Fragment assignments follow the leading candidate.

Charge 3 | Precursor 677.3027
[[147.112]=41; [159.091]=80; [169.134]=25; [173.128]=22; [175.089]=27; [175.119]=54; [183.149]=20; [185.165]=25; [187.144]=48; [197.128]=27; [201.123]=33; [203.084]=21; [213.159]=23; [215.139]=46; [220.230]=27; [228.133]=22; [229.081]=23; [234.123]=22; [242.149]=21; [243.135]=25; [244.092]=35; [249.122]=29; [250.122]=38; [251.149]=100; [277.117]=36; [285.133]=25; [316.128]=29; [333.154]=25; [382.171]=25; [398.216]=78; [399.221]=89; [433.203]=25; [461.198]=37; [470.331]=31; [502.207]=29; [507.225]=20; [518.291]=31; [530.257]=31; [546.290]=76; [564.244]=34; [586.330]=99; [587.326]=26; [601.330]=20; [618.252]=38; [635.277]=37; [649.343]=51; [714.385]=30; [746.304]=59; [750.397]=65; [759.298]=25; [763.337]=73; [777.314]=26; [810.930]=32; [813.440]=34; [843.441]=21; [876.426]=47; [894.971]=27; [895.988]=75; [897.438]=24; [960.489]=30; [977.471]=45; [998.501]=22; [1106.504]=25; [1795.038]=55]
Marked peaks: y1 147.11, y2 250.12, y4 507.23, y5 635.28, y6 763.34, y6^2+ 382.17, y7 876.43, y8 977.47, y9 1106.50, b3 333.15, b6 777.31, y5-NH3 618.25, y6-NH3 746.30, b3-NH3 316.13, b4-NH3 502.21, b6-H2O 759.30, W immonium 159.09
Rank 1: QGFWEEFETLQQQECK (secure, 99%)
Modifications: none
Molecular formula: C90H128N22O30S
Monoisotopic mass: 2028.8887 Da
Share of listed intensity explained: 27%
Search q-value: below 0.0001
Source protein: Tyrosine-protein phosphatase non-receptor type 11 (PTPN11, Q06124)
Protein positions: 245-260
Organism: Homo sapiens
Measured neutral mass: 2028.886 Da

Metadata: The sample under study is from Homo sapiens. Sample conditions: strain: HEK293; material: cell lysate; extract: GFP-Trap affinity pull-down. Digestion enzyme: trypsin. The measurements used Q Exactive HF-X as the mass spectrometer and HCD for fragmentation.